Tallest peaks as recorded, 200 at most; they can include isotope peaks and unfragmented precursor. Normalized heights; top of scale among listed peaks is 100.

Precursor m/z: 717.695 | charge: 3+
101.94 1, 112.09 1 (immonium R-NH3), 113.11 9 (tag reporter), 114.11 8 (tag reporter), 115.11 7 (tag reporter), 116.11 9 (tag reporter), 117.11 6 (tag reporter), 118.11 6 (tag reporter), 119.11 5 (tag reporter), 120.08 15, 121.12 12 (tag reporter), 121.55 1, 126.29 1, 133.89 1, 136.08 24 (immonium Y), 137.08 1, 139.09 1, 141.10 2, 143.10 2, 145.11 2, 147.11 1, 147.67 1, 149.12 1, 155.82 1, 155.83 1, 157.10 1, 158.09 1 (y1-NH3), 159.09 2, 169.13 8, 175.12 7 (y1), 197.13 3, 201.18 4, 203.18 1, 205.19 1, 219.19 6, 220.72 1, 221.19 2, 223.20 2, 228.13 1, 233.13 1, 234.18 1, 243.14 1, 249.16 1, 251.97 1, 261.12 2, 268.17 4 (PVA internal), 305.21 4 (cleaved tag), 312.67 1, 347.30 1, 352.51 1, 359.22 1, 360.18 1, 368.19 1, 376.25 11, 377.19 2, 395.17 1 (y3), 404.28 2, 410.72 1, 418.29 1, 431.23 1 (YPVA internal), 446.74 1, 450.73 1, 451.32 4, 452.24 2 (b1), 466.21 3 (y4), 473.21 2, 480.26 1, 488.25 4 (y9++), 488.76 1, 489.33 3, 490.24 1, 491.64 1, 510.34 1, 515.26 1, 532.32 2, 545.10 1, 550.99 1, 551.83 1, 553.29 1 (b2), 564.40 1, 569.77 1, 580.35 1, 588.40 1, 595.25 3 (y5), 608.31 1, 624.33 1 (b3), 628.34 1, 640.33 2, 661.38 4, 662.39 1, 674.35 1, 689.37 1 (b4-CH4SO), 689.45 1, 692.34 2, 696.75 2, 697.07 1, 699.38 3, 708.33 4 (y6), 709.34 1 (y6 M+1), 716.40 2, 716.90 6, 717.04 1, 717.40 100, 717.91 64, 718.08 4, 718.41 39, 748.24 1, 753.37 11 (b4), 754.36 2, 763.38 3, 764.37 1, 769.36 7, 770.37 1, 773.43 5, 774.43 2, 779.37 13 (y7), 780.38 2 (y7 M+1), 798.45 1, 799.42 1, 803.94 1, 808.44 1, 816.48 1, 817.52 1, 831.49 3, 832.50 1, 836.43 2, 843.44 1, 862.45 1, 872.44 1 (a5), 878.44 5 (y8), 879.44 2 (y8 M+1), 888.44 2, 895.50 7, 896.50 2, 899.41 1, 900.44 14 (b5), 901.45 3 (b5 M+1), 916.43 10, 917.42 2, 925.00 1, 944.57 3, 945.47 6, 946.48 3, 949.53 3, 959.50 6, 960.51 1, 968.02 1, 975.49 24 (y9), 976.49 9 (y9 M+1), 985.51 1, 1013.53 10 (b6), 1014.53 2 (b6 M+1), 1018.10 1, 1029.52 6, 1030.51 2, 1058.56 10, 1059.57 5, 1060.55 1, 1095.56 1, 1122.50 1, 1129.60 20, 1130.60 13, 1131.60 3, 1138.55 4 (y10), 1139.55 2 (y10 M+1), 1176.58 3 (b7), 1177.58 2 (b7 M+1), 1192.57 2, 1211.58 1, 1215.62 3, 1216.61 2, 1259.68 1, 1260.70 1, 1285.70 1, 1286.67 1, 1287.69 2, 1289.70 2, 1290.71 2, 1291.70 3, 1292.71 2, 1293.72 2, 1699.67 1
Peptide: (itraq8)-M(ox)TAEFIYPVAIEAGM(diox)R (confidence 0.90)
Chemical formula: C88[13C]7H151N22[15N]O29S2 | Monoisotopic mass: 2150.0695 Da | Share of listed intensity explained: 31% | Cleavages seen: 14 of 15 | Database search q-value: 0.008 | Taxon: Phaeodactylum tricornutum | Observed mass: 2150.063 Da

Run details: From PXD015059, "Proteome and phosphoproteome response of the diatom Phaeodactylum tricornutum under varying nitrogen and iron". Sample: Phaeodactylum tricornutum. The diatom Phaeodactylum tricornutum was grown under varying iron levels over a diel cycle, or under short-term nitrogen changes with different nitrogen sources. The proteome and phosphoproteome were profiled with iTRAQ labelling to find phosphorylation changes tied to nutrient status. Sample conditions: material: cells. Digested with trypsin. Recorded on LTQ Orbitrap Velos.